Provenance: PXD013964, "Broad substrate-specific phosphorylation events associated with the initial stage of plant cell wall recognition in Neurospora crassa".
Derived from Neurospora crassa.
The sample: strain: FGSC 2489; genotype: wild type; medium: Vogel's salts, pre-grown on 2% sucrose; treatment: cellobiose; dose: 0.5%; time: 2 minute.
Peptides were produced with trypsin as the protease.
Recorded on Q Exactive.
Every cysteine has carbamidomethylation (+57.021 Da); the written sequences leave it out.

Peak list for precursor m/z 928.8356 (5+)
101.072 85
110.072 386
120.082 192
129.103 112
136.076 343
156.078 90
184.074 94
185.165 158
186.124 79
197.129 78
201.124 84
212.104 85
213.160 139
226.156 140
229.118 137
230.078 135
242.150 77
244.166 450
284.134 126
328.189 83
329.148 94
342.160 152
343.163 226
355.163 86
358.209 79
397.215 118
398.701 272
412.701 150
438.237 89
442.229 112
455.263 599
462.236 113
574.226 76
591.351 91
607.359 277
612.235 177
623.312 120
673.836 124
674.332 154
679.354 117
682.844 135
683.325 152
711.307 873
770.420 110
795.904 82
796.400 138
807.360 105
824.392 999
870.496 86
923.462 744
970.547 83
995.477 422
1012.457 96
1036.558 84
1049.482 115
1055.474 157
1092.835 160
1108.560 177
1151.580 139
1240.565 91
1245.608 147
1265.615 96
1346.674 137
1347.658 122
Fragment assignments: {"244.166": "y2", "358.209": "y3", "455.263": "y4", "679.354": "y6", "995.477": "y9", "1108.560": "y10", "1245.608": "y11", "623.312": "y11²⁺", "1346.674": "y12", "673.836": "y12²⁺", "795.904": "y14²⁺", "1012.457": "y25³⁺", "1092.835": "y27³⁺", "612.235": "b6", "711.307": "b7", "824.392": "b8", "412.701": "b8²⁺", "923.462": "b9", "462.236": "b9²⁺", "1151.580": "b11", "1265.615": "b12", "682.844": "b13²⁺", "129.103": "y1-H2O", "226.156": "y2-H2O", "438.237": "y4-NH3", "807.360": "b8-NH3", "1347.658": "b13-NH3", "674.332": "b13-NH3²⁺", "796.400": "a8", "185.165": "int(VL-CO)", "201.124": "int(LD-CO)", "212.104": "int(PN)", "213.160": "int(VL)", "229.118": "int(LD)", "230.078": "int(DN)", "242.150": "int(IQ)", "328.189": "int(VLD)", "329.148": "int(DNV)", "343.163": "int(LDN)", "442.229": "int(VLDN)", "101.072": "imm Q", "110.072": "imm H", "120.082": "imm F", "136.076": "imm Y"}
Peptide: STDHGNVLVLDNVIQCTERDEFSYQEMITHLAMNSHPNPK (confidence 0.90)
Modified residues: only the fixed ones | Calculated monoisotopic mass: 4639.1530 Da | Explained intensity: 79% | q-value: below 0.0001 | Taxon: Neurospora crassa